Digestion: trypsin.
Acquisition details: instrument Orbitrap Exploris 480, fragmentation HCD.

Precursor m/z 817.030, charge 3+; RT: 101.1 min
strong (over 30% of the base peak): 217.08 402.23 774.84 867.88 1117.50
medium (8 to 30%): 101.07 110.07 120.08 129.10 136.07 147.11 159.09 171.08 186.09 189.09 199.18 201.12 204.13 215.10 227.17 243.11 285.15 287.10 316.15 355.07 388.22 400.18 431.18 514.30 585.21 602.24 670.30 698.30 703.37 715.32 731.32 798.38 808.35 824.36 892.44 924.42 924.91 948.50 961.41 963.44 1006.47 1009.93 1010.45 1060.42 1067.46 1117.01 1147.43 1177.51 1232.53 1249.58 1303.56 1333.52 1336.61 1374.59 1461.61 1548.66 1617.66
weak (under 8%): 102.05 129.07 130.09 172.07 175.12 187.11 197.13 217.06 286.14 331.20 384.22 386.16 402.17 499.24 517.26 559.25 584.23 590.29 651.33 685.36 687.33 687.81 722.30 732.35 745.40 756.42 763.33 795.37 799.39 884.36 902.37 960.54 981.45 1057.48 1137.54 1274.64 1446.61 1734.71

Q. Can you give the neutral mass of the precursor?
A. Using (m/z − 1.00728) × 3, the mass is 2448.068 Da.

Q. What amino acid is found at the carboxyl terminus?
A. Lysine (K)

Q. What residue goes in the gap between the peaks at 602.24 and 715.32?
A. The step is 113.08; leucine or isoleucine (L/I) has residue mass 113.08 and matches it.

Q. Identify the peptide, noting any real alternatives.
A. TDVDGNLWSSAADGVHC[Carbamidomethyl]FDPTGK
Confidence: 0.99

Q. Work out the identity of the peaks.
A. 402.23 (y4); 217.08 (b2); 867.88 (y16^2+); 774.84 (y15^2+); 1117.50 (y10); 189.09 (a2); 204.13 (y2); 961.41 (y8); 824.36 (y7); 120.08 (immonium F); 1548.66 (y15); 129.10 (y1-H2O); 1067.46 (y20^2+); 585.21 (b6-NH3); 147.11 (y1); 1232.53 (y11); 715.32 (b7); 1303.56 (y12); 924.42 (y17^2+); 316.15 (b3); 431.18 (b4); 159.09 (immonium W); 698.30 (b7-NH3); 400.18 (int(DGNL)); 731.32 (y14^2+); 215.10 (int(DV)); 287.10 (int(DGN)); 1374.59 (y13); 285.15 (int(GNL)); 602.24 (b6); 110.07 (immonium H); 1117.01 (y21^2+); 187.11 (y2-NH3); 584.23 (b6-H2O); 386.16 (int(VDGN)); 981.45 (y18^2+); 172.07 (int(GN)); 687.81 (y13^2+); 499.24 (y5-H2O); 884.36 (b8-NH3); 517.26 (y5); 130.09 (y1-NH3); 384.22 (y4-H2O); 559.25 (y10^2+); 687.33 (a7)

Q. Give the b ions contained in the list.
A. b2, b3, b4, b6 and b7.

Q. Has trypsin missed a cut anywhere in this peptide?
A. Zero.

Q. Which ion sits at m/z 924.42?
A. m/z 924.42 is assigned as y17^2+, that is, the last 17 residues (LWSSAADGVHCFDPTGK), charge 2+.